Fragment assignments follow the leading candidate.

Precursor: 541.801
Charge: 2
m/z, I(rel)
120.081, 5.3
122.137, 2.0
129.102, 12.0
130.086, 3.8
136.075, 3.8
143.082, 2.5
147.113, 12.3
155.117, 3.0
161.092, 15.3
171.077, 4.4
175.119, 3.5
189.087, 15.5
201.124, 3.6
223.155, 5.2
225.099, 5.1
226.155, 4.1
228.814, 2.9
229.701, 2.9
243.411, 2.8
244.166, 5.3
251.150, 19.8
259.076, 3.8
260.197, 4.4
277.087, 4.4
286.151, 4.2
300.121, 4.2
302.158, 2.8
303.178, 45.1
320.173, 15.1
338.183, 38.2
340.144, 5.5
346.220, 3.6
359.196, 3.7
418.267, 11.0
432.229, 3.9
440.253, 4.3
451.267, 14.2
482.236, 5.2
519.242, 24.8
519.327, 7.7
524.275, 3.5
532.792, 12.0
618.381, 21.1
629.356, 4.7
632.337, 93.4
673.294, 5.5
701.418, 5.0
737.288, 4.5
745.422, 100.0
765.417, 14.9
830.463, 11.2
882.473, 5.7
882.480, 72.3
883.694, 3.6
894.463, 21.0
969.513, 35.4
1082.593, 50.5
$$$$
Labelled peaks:
175.12 y1
201.12 b2
223.16 internal-HL-CO
225.10 internal-SH
251.15 internal-HL
286.15 y2-NH3
303.18 y2
320.17 b3-H2O
338.18 b3
451.27 b4
532.79 p-H2O(2+)
632.34 y5
745.42 y6
882.48 y7
969.51 y8
1082.59 p
First choice: LSHLLSEQR
Assignment confidence: 99%
Also possible: -
Mods: none | Calculated monoisotopic mass: 1081.5880 Da | Share of listed intensity explained: 64% | Bond coverage: 6 of 8 | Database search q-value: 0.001 | Observed mass: 1081.587 Da | Order taken from the database: L5-E7

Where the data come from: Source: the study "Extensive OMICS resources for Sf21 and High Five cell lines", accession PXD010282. The study covers Spodoptera frugiperda and Trichoplusia ni. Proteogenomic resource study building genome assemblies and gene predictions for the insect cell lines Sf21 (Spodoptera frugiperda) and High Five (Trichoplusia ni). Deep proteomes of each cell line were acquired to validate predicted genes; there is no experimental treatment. The proteins were cleaved with trypsin. Processing: isotope clusters collapsed and converted to charge 1; other peaks left as measured.